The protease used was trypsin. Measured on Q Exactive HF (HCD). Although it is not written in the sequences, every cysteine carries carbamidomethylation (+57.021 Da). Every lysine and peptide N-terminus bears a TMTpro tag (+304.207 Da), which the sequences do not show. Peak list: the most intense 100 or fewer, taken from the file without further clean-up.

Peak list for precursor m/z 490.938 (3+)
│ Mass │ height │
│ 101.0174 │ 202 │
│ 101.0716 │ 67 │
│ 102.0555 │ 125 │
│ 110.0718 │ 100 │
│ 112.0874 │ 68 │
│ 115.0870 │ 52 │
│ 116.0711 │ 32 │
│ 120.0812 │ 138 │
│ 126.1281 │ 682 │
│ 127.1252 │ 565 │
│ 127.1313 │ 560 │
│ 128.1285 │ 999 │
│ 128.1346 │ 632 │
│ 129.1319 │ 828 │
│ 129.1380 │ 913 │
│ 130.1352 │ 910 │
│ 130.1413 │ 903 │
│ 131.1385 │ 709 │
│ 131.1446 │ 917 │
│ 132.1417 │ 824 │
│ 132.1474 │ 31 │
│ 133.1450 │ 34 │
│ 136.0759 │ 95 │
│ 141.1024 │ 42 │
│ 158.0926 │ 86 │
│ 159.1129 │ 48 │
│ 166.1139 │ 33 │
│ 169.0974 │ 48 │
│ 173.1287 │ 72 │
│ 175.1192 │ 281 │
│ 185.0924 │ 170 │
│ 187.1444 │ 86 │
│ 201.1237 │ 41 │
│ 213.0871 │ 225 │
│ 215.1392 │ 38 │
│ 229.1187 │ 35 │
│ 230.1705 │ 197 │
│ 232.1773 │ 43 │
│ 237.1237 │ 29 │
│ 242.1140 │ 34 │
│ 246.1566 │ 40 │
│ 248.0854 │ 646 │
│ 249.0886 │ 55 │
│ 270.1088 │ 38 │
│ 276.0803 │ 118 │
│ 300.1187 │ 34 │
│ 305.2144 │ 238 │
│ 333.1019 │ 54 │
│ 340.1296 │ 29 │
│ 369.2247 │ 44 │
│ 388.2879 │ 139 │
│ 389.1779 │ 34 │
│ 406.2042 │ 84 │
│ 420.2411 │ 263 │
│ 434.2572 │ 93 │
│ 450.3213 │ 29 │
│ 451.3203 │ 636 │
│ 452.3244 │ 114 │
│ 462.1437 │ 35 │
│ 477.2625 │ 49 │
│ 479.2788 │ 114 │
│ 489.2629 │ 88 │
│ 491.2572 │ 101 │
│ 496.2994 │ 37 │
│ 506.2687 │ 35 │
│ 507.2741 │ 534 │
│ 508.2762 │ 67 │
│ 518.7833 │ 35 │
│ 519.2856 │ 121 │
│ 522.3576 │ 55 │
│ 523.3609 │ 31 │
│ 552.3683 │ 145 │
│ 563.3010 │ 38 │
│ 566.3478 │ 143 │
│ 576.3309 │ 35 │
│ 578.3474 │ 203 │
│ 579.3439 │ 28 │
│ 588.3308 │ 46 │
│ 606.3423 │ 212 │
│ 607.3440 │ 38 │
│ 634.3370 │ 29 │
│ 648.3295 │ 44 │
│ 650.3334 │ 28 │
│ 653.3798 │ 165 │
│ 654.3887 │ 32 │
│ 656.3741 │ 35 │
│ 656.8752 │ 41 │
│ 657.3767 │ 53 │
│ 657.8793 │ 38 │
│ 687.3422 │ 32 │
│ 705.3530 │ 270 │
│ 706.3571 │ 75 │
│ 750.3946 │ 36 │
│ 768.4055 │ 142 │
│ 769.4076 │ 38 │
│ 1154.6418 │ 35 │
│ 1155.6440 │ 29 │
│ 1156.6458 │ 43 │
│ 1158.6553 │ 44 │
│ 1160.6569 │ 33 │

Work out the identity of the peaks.
126.1281: tag reporter, 127.1252: tag reporter, 127.1313: tag reporter, 128.1285: tag reporter, 128.1346: tag reporter, 129.1319: tag reporter, 129.1380: tag reporter, 130.1352: tag reporter, 130.1413: tag reporter, 131.1385: tag reporter, 131.1446: tag reporter, 132.1417: tag reporter, 132.1474: tag reporter, 133.1450: tag reporter, 300.1187: int. PDS, 305.2144: cleaved tag, 420.2411: b1, 451.3203: y1, 452.3244: y1 M+1, 479.2788: a2, 489.2629: b2-H2O, 507.2741: b2, 508.2762: b2 M+1, 566.3478: y2, 578.3474: a3, 588.3308: b3-H2O, 606.3423: b3, 607.3440: b3 M+1, 653.3798: y3, 654.3887: y3 M+1, 750.3946: y4-H2O, 768.4055: y4, 769.4076: y4 M+1

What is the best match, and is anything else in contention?
1. DSVPDSDK	99%

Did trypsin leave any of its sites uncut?
No missed sites.

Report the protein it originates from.
Flavonol 7-O-rhamnosyltransferase (UGT89C1, Q9LNE6), residues 379 to 386 (other genes whose proteins hold it: 5).

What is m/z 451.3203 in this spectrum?
m/z 451.3203 represents y1, namely the last residue (K), charge 1+.

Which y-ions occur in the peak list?
y1, y2, y3 and y4.